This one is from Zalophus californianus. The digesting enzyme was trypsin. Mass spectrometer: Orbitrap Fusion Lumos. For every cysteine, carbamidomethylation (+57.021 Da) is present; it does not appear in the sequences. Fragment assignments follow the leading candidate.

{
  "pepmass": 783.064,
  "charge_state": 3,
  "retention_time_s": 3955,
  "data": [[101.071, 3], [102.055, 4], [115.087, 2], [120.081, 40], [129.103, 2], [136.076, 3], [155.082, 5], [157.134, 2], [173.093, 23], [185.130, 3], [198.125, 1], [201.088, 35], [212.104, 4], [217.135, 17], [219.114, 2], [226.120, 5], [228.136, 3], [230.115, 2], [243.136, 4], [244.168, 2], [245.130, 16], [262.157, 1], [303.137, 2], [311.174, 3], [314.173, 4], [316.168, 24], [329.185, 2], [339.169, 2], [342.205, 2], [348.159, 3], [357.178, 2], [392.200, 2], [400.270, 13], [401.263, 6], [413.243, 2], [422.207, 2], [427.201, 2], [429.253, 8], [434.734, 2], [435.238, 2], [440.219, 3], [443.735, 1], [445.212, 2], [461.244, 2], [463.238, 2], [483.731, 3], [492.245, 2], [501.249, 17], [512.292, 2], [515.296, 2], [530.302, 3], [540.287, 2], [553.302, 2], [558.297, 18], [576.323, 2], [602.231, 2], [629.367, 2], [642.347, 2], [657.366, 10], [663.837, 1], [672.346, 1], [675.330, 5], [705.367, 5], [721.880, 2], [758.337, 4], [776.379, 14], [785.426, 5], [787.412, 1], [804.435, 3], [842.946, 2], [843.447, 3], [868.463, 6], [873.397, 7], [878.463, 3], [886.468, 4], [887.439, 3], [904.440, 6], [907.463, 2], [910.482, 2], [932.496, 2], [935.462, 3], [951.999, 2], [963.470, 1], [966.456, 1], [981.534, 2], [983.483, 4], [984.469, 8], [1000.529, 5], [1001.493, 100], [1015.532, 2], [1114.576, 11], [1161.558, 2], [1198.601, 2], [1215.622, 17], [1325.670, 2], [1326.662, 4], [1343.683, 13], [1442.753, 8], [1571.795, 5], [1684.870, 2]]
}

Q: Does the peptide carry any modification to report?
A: No modification to report.

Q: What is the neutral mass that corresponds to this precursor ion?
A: Mass (neutral) 2346.170 Da, computed as (m/z − 1.00728) × 3.

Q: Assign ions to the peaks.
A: 244.168 y(2) +PK, 400.270 y(3) +R, 515.296 y(4) +D, 675.330 y(5) +C, 776.379 y(6) +T, 904.440 y(7) +Q, 1001.493 y(8) +P, 501.249 y(8) 2+, 1114.576 y(9) +L, 1215.622 y(10) +T, 1343.683 y(11) +Q, 672.346 y(11) 2+, 1442.753 y(12) +V, 721.880 y(12) 2+, 1684.870 y(14) +LE, 842.946 y(14) 2+, 878.463 y(15) 2+ +A, 951.999 y(16) 2+ +F, 1000.529 y(17) 2+ +P, 201.088 b(2) +AE, 348.159 b(3) +F, 445.212 b(4) +P, 129.103 y(1)-H2O, 983.483 y(8)-H2O, 984.469 y(8)-NH3, 492.245 y(8)-H2O 2+, 1198.601 y(10)-NH3, 1325.670 y(11)-H2O, 1326.662 y(11)-NH3, 663.837 y(11)-NH3 2+, 427.201 b(4)-H2O, 887.439 b(8)-H2O, 173.093 a(2), 157.134 int. AL-CO, 185.130 int. AL, 198.125 int. PQ-CO, 212.104 int. QT-H2O, 217.135 int. FP-CO, 219.114 int. FA, 226.120 int. PQ, 228.136 int. VQ, 230.115 int. QT, 243.136 int. LE, 245.130 int. FP, 311.174 int. VQT-H2O, 314.173 int. ALE, 316.168 int. PFA, 329.185 int. VQT, 339.169 int. EVQ-H2O, 342.205 int. LEV, 357.178 int. EVQ, 392.200 int. FPF, 413.243 int. ALEV, 429.253 int. PFAL, 461.244 int. FALE, 463.238 int. FPFA, 558.297 int. PFALE, 602.231 int. PQTCD, 657.366 int. PFALEV, 101.071 immonium Q, 102.055 immonium E, 120.081 immonium F, 843.447 y(14) 2+ isotope

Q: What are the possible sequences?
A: AEFPFALEVQTLPQTCDRPK
Conf.: 99%

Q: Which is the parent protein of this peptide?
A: Alpha-2-macroglobulin (LOC113922167, A0A6J2D0A8), residues 1338 to 1357.